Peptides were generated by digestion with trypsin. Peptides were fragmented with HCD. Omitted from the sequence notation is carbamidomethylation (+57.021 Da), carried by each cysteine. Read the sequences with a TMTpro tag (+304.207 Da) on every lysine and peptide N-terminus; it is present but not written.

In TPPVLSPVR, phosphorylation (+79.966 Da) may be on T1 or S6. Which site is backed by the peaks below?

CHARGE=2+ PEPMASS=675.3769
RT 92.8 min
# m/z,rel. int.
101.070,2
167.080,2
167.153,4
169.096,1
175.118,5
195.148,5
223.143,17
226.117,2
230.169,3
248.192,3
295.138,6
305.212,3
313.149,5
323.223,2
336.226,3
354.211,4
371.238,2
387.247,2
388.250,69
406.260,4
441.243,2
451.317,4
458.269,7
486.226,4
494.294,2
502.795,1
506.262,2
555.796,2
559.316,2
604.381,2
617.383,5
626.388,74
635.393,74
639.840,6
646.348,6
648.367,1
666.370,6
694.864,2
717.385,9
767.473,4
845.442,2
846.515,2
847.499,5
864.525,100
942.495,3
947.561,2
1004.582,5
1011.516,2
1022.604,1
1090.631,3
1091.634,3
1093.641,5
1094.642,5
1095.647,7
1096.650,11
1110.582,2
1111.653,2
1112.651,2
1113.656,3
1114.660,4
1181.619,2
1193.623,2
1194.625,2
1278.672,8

The modified site is T1, giving T(ph)PPVLSPVR. The assignment to T1 agrees with y4 at 458.269, b1 at 486.226 and y8 at 864.525, while the assignment to S6 does not.

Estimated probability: 99%
Identified fragments:
ion	m/z
y1	175.12
intact tag	305.21
y3-NH3	354.21
y3	371.24
y4-NH3	441.24
y4	458.27
b1	486.23
internal PPVLS	494.29
precursor-H3PO4(2+)	626.39
precursor-H2O(2+)	666.37
y7	767.47
y8-H2O	846.52
y8-NH3	847.50
y8	864.53